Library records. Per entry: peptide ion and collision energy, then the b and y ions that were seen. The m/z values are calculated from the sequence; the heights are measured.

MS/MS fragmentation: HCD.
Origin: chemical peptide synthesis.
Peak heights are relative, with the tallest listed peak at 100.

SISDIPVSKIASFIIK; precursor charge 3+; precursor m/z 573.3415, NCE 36
<peaks>
147.113;32 (y1),
201.123;56 (b2),
260.197;32 (y2),
288.155;4 (b3),
373.281;8 (y3),
503.818;12 (y9 2+),
520.349;4 (y4),
553.353;8 (y10 2+),
601.879;100 (y11 2+),
607.381;12 (y5),
658.421;16 (y12 2+),
678.419;32 (y6),
759.451;20 (y14 2+),
791.503;36 (y7),
919.598;16 (y8),
1006.630;60 (y9),
1105.698;16 (y10),
1202.751;52 (y11)
</peaks>

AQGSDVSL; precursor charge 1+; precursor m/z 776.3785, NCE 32
<peaks>
200.103;100 (b2),
219.134;26 (y2),
257.124;29 (b3),
318.202;6 (y3),
344.156;17 (b4),
433.229;2 (y4),
459.183;69 (b5),
558.252;33 (b6),
577.283;5 (y6),
645.284;14 (b7),
705.341;4 (y7)
</peaks>

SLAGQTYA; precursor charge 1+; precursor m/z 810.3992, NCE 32
<peaks>
201.123;100 (b2),
253.118;30 (y2),
272.160;55 (b3),
329.182;26 (b4),
354.166;21 (y3),
457.241;23 (b5),
482.225;3 (y4),
558.288;27 (b6)
</peaks>

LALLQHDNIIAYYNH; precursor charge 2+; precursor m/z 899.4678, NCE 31
<peaks>
156.077;100 (y1),
185.128;33 (b2),
270.120;65 (y2),
298.213;61 (b3),
411.297;11 (b4),
433.183;38 (y3),
453.246;2 (b8 2+),
509.788;7 (b9 2+),
539.355;5 (b5),
566.330;4 (b10 2+),
596.246;27 (y4),
601.848;5 (b11 2+),
630.294;9 (y10 2+),
667.283;31 (y5),
676.414;10 (b6),
694.323;2 (y11 2+),
750.865;7 (y12 2+),
780.367;15 (y6),
791.441;11 (b7),
807.407;4 (y13 2+),
842.926;2 (y14 2+),
893.452;3 (y7),
905.484;20 (b8),
1007.495;6 (y8),
1018.568;32 (b9),
1122.521;9 (y9),
1131.652;19 (b10),
1202.689;19 (b11),
1259.580;17 (y10),
1365.753;11 (b12),
1387.639;4 (y11),
1500.723;2 (y12),
1528.816;4 (b13),
1642.859;4 (b14)
</peaks>

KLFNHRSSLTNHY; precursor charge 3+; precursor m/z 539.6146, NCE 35
<peaks>
182.081;100 (y1),
242.186;16 (b2),
319.140;53 (y2),
433.183;7 (y3),
442.248;5 (b7 2+),
489.244;5 (y8 2+),
542.307;2 (b9 2+),
557.773;9 (y9 2+),
592.830;7 (b10 2+),
614.794;12 (y10 2+),
647.315;2 (y5),
649.852;33 (b11 2+),
688.329;30 (y11 2+),
718.381;5 (b12 2+),
744.871;21 (y12 2+),
821.379;2 (y7),
883.490;9 (b7)
</peaks>

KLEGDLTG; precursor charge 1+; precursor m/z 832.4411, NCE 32
<peaks>
177.087;9 (y2),
242.186;17 (b2),
371.229;57 (b3),
428.250;16 (b4),
543.277;100 (b5),
591.262;16 (y6),
656.361;94 (b6),
704.346;11 (y7),
757.409;51 (b7)
</peaks>

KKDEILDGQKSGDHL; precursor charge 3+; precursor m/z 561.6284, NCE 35
<peaks>
129.102;100 (b2 2+),
132.102;8 (y1),
257.197;11 (b2),
269.161;31 (y2),
307.679;2 (b5 2+),
328.672;8 (y6 2+),
364.221;2 (b6 2+),
372.224;7 (b3),
384.188;8 (y3),
392.701;1 (y7 2+),
421.212;39 (y8 2+),
441.209;11 (y4),
450.245;3 (b8 2+),
478.725;11 (y9 2+),
501.267;6 (b4),
514.275;2 (b9 2+),
528.241;50 (y5),
535.267;12 (y10 2+),
578.322;4 (b10 2+),
591.809;9 (y11 2+),
614.351;20 (b5),
621.838;2 (b11 2+),
650.349;1 (b12 2+),
656.336;35 (y6),
707.862;16 (b13 2+),
713.844;29 (y13 2+),
727.435;9 (b6),
776.392;9 (b14 2+),
777.892;29 (y14 2+),
784.395;3 (y7),
841.416;16 (y8),
842.462;20 (b7),
899.483;5 (b8),
956.443;21 (y9),
1027.542;5 (b9),
1069.527;10 (y10),
1182.611;2 (y11)
</peaks>